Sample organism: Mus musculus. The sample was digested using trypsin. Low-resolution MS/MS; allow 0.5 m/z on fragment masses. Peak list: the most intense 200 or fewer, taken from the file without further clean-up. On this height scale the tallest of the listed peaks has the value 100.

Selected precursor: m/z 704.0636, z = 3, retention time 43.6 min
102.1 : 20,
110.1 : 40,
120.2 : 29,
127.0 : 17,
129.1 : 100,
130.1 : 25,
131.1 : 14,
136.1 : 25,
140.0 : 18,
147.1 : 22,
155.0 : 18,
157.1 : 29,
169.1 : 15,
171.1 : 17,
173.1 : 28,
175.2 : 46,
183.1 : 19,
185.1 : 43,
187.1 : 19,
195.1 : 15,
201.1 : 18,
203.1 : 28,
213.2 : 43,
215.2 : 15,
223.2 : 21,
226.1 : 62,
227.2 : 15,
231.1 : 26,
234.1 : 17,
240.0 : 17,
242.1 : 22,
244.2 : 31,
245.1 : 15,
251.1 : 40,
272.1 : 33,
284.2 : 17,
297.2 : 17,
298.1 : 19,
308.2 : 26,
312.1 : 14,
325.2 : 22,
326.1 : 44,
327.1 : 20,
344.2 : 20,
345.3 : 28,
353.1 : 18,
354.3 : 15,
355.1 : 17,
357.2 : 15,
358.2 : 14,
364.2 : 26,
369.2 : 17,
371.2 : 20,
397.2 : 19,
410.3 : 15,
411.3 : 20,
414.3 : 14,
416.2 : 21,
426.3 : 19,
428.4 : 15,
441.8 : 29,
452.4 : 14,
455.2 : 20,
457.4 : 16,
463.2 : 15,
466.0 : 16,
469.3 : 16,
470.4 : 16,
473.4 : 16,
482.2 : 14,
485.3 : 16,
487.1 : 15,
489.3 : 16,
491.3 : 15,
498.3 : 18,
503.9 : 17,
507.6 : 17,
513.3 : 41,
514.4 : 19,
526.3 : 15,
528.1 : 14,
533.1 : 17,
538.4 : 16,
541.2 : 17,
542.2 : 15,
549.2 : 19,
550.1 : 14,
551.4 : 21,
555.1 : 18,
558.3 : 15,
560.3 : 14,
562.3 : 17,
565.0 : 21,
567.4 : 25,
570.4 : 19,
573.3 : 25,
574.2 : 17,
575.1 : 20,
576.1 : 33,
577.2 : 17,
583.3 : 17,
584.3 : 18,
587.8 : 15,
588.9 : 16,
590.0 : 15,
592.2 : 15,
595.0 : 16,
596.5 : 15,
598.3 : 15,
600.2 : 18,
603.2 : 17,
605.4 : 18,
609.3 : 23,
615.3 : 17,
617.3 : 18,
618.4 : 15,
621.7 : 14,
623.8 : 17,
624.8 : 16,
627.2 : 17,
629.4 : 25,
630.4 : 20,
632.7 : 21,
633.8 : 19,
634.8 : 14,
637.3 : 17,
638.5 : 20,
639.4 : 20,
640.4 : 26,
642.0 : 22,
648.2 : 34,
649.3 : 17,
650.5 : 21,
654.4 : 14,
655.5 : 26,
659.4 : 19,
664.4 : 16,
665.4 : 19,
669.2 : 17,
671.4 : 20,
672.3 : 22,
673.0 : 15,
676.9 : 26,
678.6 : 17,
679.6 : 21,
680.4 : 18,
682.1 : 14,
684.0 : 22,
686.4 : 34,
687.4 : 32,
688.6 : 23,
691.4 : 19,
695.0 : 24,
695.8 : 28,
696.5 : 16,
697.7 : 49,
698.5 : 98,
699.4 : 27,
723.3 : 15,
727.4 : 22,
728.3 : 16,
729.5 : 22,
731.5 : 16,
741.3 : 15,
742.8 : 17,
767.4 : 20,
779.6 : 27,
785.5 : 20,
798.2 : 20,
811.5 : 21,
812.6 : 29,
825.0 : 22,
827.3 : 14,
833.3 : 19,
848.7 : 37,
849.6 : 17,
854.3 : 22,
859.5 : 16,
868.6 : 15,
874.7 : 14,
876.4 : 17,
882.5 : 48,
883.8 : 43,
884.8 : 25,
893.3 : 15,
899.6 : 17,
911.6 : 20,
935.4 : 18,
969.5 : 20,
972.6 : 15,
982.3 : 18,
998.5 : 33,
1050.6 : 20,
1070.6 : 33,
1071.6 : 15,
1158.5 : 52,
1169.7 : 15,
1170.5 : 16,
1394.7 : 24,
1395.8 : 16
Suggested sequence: ETLATSIPKVTSPSPQKTPK (0.99)
Mods: none | Elemental formula: C93H160N24O31 | Cleavages seen: 14 of 19 | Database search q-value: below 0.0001 | Protein: Nascent polypeptide-associated complex subunit alpha, muscle-specific form (Naca, P70670) | Taxon: Mus musculus | Order not fixed by the main ion series: E1-T2, S6-K9, P15-Q16
Fragment assignments:
* 102.1 = a1
* 129.1 = y1-H2O
* 147.1 = y1
* 203.1 = a2
* 213.2 = b2-H2O
* 226.1 = y2-H2O
* 231.1 = b2
* 244.2 = y2
* 326.1 = b3-H2O
* 344.2 = b3
* 345.3 = y3
* 473.4 = y4
* 698.5 = y6
* 699.4 = y6 M+1
* 785.5 = y7
* 798.2 = y15++
* 848.7 = y16++
* 882.5 = y8
* 883.8 = b17++
* 969.5 = y9
* 1070.6 = y10
* 1071.6 = y10 M+1
* 1169.7 = y11